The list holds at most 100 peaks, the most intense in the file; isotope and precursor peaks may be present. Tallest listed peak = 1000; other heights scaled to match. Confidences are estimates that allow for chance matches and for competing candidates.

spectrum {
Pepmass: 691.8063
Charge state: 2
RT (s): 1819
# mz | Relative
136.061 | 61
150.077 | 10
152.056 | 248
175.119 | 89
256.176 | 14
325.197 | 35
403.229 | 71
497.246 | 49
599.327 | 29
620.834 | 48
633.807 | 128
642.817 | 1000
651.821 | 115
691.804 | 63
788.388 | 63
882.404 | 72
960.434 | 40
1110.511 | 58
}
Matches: {"RVS[Phospho]GDAAQDLDR": "probable, 90%"}
PTMs: phosphorylation on S3 | Chemical formula: C51H88N19O24P | Monoisotopic mass: 1381.5987 Da | Matched intensity: 71% | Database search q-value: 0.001 | From protein: Insulin receptor substrate 2 (IRS2, Q9Y4H2) | Position in protein: 558-569 | Precursor neutral mass: 1381.598 Da | Order not fixed by the main ion series: R1-V2, G4-D5, A6-D9, L10-D11
Annotation: 175.119 = y1 | 256.176 = b2 | 325.197 = b3-H3PO4 | 403.229 = y3 | 497.246 = b5-H3PO4 | 642.817 = parent-H3PO4(2+) | 691.804 = parent(2+) | 788.388 = y7 | 882.404 = b9-H3PO4 | 960.434 = y9 | 1110.511 = b11-H3PO4

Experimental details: The specimen is from Homo sapiens. The sample: material: cancer cell line. Proteins were digested with trypsin. Source instrument: Q Exactive Plus.